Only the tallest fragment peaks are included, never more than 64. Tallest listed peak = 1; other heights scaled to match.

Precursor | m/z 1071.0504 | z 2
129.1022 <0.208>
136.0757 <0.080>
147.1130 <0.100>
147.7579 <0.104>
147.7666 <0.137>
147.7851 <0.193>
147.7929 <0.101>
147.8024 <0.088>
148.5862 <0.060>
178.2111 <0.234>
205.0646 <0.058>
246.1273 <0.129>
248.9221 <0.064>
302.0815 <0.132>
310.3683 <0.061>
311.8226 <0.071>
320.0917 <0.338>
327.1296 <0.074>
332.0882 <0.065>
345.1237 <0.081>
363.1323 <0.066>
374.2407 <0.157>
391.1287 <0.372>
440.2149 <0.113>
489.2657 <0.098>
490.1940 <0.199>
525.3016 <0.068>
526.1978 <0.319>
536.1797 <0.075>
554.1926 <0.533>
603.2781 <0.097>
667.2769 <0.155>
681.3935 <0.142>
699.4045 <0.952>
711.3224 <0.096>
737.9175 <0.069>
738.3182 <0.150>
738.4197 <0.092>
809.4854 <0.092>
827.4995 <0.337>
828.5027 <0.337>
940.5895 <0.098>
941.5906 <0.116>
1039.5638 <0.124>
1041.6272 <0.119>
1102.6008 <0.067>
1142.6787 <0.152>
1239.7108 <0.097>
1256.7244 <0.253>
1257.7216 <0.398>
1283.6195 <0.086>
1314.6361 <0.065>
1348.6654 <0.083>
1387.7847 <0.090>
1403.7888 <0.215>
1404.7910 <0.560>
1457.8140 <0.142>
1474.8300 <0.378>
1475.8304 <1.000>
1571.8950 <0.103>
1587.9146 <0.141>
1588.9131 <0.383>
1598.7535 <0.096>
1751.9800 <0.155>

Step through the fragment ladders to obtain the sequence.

A neutral mass of 2140.086 Da follows from the precursor at m/z 1071.0504 with charge 2+.

y series, read from the C-terminus, beginning at water plus a proton (19.018):
y1 147.1130: +128.0952 = K
y3 374.2407: +227.1277 = a gap that may be A + R, or L/I + N, or Q + V (this step gives no order)
y4 489.2657: +115.0250 = D
y6 699.4045: +210.1388 = a gap that may be L/I + P (this step gives no order)
y7 827.4995: +128.0950 = K
y8 940.5895: +113.0900 = L/I
y9 1041.6272: +101.0377 = T
y10 1142.6787: +101.0515 = T
y11 1256.7244: +114.0457 = N
y12 1403.7888: +147.0644 = F
y13 1474.8300: +71.0412 = A
y14 1587.9146: +113.0846 = L/I
Remainder from the last y ion to MH+: 553.18 = a gap (residues unknown)

b series read N-terminus first; origin at a proton (1.007):
b(n) 320.0917: +319.0844 = a gap (residues unknown)
b(n) 391.1287: +71.0370 = A
b(n) 554.1926: +163.0639 = Y
b(n) 667.2769: +113.0843 = L/I
b(n) 738.3182: +71.0413 = A

The steps fix {319.0844}AYLAFNTTLK{210.1388}D{227.1277}K, where a mass stands for residues that they leave open. Each L may be isoleucine.

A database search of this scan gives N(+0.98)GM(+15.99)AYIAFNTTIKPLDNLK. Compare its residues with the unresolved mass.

Gap 319.0844 -> N(+0.98)GM(+15.99) (319.084)
Gap 210.1388 -> PL (210.137)
Gap 227.1277 -> NL (227.127)
Peptide mass: 2140.087 Da (calculated).

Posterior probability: 99%
Ion assignments: 129.1022 y(1)-H2O+ | 136.0757 immonium Y | 147.1130 y(1)+ | 205.0646 GM(+15.99) internal | 302.0815 b(3)-H2O+ | 320.0917 b(3)+ | 327.1296 b(4)-CH4SO+ | 363.1323 a(4)+ | 374.2407 y(3)+ | 391.1287 b(4)+ | 440.2149 PLDN internal | 489.2657 y(4)+ | 490.1940 b(5)-CH4SO+ | 526.1978 a(5)+ | 536.1797 b(5)-H2O+ | 554.1926 b(5)+ | 603.2781 b(6)-CH4SO+ | 667.2769 b(6)+ | 681.3935 y(6)-H2O+ | 699.4045 y(6)+ | 737.9175 y(13)++ | 738.3182 b(7)+ | 738.4197 y(13)++ M+1 | 809.4854 y(7)-H2O+ | 827.4995 y(7)+ | 828.5027 y(7)+ M+1 | 940.5895 y(8)+ | 941.5906 y(8)+ M+1 | 1041.6272 y(9)+ | 1142.6787 y(10)+ | 1256.7244 y(11)+ | 1403.7888 y(12)+ | 1457.8140 y(13)-NH3+ | 1474.8300 y(13)+ | 1587.9146 y(14)+